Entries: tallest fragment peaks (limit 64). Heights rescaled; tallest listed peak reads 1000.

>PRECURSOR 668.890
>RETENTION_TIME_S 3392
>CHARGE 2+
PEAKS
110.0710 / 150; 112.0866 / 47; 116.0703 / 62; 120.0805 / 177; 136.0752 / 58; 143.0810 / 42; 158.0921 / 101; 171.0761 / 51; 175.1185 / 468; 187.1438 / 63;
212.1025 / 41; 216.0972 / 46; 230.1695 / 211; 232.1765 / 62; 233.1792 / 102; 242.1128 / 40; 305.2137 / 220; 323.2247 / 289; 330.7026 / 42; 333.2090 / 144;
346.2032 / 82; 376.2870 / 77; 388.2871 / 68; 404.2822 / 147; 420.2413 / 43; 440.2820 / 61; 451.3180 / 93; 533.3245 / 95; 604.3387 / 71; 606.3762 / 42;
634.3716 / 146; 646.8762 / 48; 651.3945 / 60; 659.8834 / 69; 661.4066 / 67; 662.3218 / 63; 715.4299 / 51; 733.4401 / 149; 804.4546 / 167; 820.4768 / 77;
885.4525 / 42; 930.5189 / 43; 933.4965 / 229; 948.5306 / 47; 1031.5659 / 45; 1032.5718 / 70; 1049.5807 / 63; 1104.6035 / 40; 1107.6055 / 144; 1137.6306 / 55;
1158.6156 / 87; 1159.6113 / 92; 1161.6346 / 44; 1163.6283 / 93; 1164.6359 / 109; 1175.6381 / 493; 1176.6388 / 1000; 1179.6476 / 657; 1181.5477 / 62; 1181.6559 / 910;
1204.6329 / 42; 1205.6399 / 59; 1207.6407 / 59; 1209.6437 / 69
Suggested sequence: [+304.2071]-VETVSQTLR
Estimated confidence: confident
Mods: a TMTpro tag on the N-terminus
Elemental formula: C51[13C]7H102N14[15N]2O19
Bonds covered: 8 of 8
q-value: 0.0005
From protein: Rho GTPase-activating protein 18 (ARHGAP18, Q8N392)
Position in protein: 152-160
Observed mass: 1335.765 Da
Peak assignments:
  175.1185 y1
  933.4965 y8
  305.2137 tag ion
  804.4546 y7
  733.4401 b4
  404.2822 b1
  634.3716 b3
  158.0921 y1-NH3
  533.3245 b2
  376.2870 a1
  820.4768 b5
  604.3387 y5
  659.8834 parent-H2O^2
  1049.5807 b7
  715.4299 b4-H2O
  948.5306 b6
  112.0866 immonium R-NH3
  1031.5659 b7-H2O
  930.5189 b6-H2O
  606.3762 a3

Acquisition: Taxon: Homo sapiens. Digest: trypsin. Instrument used: Orbitrap Exploris 480. Fragmentation used: HCD.